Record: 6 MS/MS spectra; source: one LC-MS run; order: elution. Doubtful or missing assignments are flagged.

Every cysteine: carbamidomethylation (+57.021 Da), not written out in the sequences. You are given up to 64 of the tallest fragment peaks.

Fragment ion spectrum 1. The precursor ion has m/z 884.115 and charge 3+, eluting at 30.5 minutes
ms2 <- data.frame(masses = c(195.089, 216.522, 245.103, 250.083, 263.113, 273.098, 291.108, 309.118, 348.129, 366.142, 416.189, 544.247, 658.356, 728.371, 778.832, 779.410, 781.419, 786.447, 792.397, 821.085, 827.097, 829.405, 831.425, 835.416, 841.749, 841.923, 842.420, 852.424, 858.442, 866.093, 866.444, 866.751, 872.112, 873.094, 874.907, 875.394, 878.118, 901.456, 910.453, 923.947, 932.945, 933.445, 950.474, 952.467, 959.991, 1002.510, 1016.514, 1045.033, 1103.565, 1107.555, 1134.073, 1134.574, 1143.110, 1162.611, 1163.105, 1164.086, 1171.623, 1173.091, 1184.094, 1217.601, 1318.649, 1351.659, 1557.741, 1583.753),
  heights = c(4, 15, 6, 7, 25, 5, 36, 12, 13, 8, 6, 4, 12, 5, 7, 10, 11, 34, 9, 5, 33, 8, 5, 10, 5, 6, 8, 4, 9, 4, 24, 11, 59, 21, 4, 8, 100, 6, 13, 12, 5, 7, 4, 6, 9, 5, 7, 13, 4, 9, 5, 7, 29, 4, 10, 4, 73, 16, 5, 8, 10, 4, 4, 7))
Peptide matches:
1) [Acetyl]-EHGPVGLVHVGAHTNTTDKPREEK: 70%
2) another sequence or form: 30%
Fragment matches:
m/z 195.089: internal-HG
m/z 291.108: b2-H2O
m/z 309.118: b2
m/z 348.129: b3-H2O
m/z 366.142: b3
m/z 544.247: b5-H2O
m/z 658.356: y5
m/z 728.371: y12(2+)
m/z 786.447: y6
m/z 792.397: y14(2+)
m/z 827.097: y23(3+)
m/z 831.425: b8
m/z 841.923: y15(2+)
m/z 842.420: y15(2+) iso1
m/z 866.444: b17-H2O(2+)
m/z 878.118: p-H2O(3+)
m/z 901.456: y7
m/z 910.453: y16(2+)
m/z 923.947: b18-H2O(2+)
m/z 932.945: b18(2+)
m/z 933.445: b18(2+) iso1
m/z 950.474: b9-H2O
m/z 959.991: y17(2+)
m/z 1002.510: y8
m/z 1016.514: y18(2+)
m/z 1045.033: y19(2+)
m/z 1103.565: y9
m/z 1134.574: y21-NH3(2+)
m/z 1143.110: y21(2+)
m/z 1162.611: y22-H2O(2+)
m/z 1163.105: y22-NH3(2+)
m/z 1171.623: y22(2+)
m/z 1217.601: y10
m/z 1318.649: y11
m/z 1583.753: y14

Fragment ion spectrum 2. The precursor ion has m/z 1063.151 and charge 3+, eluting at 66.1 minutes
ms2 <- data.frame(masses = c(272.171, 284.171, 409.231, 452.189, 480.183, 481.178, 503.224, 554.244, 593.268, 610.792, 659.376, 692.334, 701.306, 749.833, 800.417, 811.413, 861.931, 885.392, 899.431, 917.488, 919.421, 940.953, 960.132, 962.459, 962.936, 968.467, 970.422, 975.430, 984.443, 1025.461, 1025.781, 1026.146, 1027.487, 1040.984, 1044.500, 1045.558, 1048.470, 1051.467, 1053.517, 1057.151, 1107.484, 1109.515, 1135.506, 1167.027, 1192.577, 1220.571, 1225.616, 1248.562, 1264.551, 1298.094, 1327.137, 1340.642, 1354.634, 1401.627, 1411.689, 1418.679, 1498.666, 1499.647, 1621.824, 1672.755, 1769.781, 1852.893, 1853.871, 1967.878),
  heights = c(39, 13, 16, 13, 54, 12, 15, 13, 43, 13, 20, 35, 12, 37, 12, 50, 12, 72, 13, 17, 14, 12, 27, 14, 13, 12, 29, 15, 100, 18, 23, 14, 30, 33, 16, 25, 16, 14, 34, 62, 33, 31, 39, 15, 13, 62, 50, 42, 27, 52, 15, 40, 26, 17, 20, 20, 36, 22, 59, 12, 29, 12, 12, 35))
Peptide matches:
1) EGGHIVYDHLPTPWSPHESENEECVRI: 40%
2) another sequence or form: 60%
Fragment matches:
m/z 701.306: y11(2+)
m/z 749.833: y12(2+)
m/z 919.421: y7
m/z 962.459: b17(2+)
m/z 1025.461: y17-NH3(2+)
m/z 1048.470: y8
m/z 1057.151: p-H2O(3+)
m/z 1135.506: y9
m/z 1264.551: y10
m/z 1298.094: y21(2+)
m/z 1401.627: y11
m/z 1498.666: y12

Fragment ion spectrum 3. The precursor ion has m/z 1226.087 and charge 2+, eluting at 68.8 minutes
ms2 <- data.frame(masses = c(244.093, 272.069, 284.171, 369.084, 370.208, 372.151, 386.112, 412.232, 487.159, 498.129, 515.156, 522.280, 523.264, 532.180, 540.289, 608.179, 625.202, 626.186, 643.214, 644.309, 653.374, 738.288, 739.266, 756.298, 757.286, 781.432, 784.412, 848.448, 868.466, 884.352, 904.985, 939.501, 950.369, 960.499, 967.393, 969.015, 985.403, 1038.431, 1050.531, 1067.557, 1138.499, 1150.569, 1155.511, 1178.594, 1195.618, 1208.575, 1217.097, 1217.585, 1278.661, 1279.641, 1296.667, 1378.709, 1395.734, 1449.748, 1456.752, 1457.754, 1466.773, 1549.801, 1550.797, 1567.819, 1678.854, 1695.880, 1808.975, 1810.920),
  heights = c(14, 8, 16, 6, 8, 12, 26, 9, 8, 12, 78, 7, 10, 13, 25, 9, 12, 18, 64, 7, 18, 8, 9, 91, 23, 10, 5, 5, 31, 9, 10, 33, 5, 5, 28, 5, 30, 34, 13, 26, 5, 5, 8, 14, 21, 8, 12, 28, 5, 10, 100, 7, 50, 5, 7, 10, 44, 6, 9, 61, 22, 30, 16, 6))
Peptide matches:
1) CQN[Ammonia-loss]EQLQTAVTQQASQIQQHK: 40%
2) CQ[Ammonia-loss]NEQLQTAVTQQASQIQQHK: 35%
3) another sequence or form: 25%
Fragment matches under the best match:
m/z 272.069: b2-NH3
m/z 284.171: y2
m/z 369.084: b3-NH3
m/z 370.208: internal-QLQ
m/z 386.112: b3
m/z 412.232: y3
m/z 487.159: a4
m/z 498.129: b4-NH3
m/z 515.156: b4
m/z 522.280: y4-H2O
m/z 523.264: y4-NH3
m/z 540.289: y4
m/z 625.202: b5-H2O
m/z 626.186: b5-NH3
m/z 643.214: b5
m/z 653.374: y5
m/z 738.288: b6-H2O
m/z 739.266: b6-NH3
m/z 756.298: b6
m/z 781.432: y6
m/z 784.412: y14(2+)
m/z 848.448: y15(2+)
m/z 868.466: y7
m/z 884.352: b7
m/z 904.985: y16(2+)
m/z 939.501: y8
m/z 960.499: y17-NH3(2+)
m/z 967.393: b8-H2O
m/z 969.015: y17(2+)
m/z 985.403: b8
m/z 1038.431: b9-H2O
m/z 1050.531: y9-NH3
m/z 1067.557: y9
m/z 1155.511: b10
m/z 1178.594: y10-NH3
m/z 1195.618: y10
m/z 1217.585: p-NH3(2+)
m/z 1278.661: y11-H2O
m/z 1279.641: y11-NH3
m/z 1296.667: y11
m/z 1378.709: y12-NH3
m/z 1395.734: y12
m/z 1449.748: y13-NH3
m/z 1466.773: y13
m/z 1549.801: y14-H2O
m/z 1550.797: y14-NH3
m/z 1567.819: y14
m/z 1678.854: y15-NH3
m/z 1695.880: y15
m/z 1808.975: y16

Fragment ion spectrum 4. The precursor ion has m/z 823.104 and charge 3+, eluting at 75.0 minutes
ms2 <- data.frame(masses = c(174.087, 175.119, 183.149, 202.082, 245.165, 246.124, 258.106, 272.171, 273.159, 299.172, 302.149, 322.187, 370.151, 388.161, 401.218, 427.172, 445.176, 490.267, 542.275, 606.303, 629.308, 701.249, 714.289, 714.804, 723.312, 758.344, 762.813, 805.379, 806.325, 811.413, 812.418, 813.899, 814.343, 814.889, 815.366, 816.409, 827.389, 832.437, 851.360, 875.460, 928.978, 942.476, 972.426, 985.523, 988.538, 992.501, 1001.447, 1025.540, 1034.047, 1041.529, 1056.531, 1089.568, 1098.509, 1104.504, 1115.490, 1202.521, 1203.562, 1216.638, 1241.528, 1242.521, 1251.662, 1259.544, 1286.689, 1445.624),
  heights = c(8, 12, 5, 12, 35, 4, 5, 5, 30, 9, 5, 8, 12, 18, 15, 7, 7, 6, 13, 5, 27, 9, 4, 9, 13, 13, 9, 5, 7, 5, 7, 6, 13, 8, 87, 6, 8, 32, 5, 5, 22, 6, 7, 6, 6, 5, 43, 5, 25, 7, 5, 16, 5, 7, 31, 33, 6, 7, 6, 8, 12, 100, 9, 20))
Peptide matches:
1) [Delta:H(2)C(2)]-VFQPLPHENKPLTLSSYQTNK: 35%
2) another sequence or form: 65%
Fragment matches:
m/z 245.165: a2
m/z 273.159: b2
m/z 401.218: b3
m/z 490.267: y4
m/z 606.303: internal-PHENK
m/z 827.389: y7
m/z 928.978: y16(2+)
m/z 985.523: y17(2+)
m/z 1025.540: y18-NH3(2+)
m/z 1034.047: y18(2+)
m/z 1041.529: y9
m/z 1089.568: y19-NH3(2+)
m/z 1216.638: b10
m/z 1251.662: y11

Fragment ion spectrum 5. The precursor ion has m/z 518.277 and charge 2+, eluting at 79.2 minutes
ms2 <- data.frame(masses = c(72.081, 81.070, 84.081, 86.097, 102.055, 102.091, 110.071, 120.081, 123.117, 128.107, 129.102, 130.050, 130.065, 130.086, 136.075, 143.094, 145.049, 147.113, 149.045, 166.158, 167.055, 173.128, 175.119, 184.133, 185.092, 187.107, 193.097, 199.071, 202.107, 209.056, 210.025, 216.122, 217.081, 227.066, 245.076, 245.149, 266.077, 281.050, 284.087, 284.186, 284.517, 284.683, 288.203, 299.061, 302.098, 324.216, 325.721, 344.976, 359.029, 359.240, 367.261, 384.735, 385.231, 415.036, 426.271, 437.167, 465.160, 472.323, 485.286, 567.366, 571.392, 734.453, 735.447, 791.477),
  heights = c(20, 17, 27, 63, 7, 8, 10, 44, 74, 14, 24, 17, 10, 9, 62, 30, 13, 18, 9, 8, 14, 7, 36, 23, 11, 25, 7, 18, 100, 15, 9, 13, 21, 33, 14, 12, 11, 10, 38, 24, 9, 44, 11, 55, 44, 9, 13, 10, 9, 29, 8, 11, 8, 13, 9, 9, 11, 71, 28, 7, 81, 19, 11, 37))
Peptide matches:
1) [Acetyl]-DSGYVIALR: 85%
2) another sequence or form: 15%
PTMs: acetylation on the N-terminus; Formula: C46H74N12O15; Calculated mass: 1034.5397 Da
Fragment matches:
m/z 72.081: Imm-V
m/z 86.097: Imm-L/I
m/z 130.050: a1
m/z 136.075: Imm-Y
m/z 175.119: y1
m/z 217.081: a2
m/z 227.066: b2-H2O
m/z 245.076: b2
m/z 284.087: b3-H2O
m/z 288.203: y2
m/z 302.098: b3
m/z 359.240: y3
m/z 437.167: a4
m/z 465.160: b4
m/z 472.323: y4
m/z 571.392: y5
m/z 734.453: y6
m/z 791.477: y7

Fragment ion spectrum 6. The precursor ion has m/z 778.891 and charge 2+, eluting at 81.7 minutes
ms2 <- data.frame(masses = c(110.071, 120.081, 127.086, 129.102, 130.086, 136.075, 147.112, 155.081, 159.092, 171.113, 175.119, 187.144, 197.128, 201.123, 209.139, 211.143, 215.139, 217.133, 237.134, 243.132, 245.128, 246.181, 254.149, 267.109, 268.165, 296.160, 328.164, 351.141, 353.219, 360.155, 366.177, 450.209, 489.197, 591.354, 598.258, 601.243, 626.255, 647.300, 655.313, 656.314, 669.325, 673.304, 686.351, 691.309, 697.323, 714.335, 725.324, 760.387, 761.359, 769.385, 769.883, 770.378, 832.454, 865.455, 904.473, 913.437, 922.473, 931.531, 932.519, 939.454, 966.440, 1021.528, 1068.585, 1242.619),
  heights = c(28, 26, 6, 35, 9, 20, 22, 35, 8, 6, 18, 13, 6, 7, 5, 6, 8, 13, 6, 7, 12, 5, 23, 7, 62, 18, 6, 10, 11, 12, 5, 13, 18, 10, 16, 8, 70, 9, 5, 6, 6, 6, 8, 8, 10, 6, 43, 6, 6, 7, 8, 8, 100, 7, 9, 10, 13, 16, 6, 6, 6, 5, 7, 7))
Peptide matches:
1) [Delta:H(2)C(2)]-FADEHVPGSPFTVK: 90%
PTMs: an acetaldehyde adduct on the N-terminus; Calculated mass: 1555.7671 Da
Fragment matches:
m/z 110.071: Imm-H
m/z 120.081: Imm-F
m/z 127.086: internal-PG-CO
m/z 129.102: y1-H2O
m/z 130.086: y1-NH3
m/z 147.112: y1
m/z 155.081: internal-PG
m/z 197.128: internal-VP
m/z 201.123: internal-TV
m/z 209.139: internal-HV-CO
m/z 217.133: a2
m/z 237.134: internal-HV
m/z 245.128: b2
m/z 246.181: y2
m/z 254.149: internal-VPG
m/z 267.109: internal-EH
m/z 360.155: b3
m/z 366.177: internal-EHV
m/z 489.197: b4
m/z 591.354: y5
m/z 598.258: a5
m/z 626.255: b5
m/z 647.300: b12-H2O(2+)
m/z 725.324: b6
m/z 769.883: p-H2O(2+)
m/z 770.378: p-NH3(2+)
m/z 832.454: y8
m/z 931.531: y9
m/z 966.440: b9
m/z 1068.585: y10

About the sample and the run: Species of origin: Mus musculus. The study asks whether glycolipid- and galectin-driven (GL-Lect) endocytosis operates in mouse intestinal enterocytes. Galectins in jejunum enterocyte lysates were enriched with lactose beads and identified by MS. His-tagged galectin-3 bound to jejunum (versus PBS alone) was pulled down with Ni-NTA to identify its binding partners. Experimental condition: strain: C57BL/6; material: jejunum enterocytes. Proteins were subjected to digestion with trypsin. Method used for fragmentation: HCD.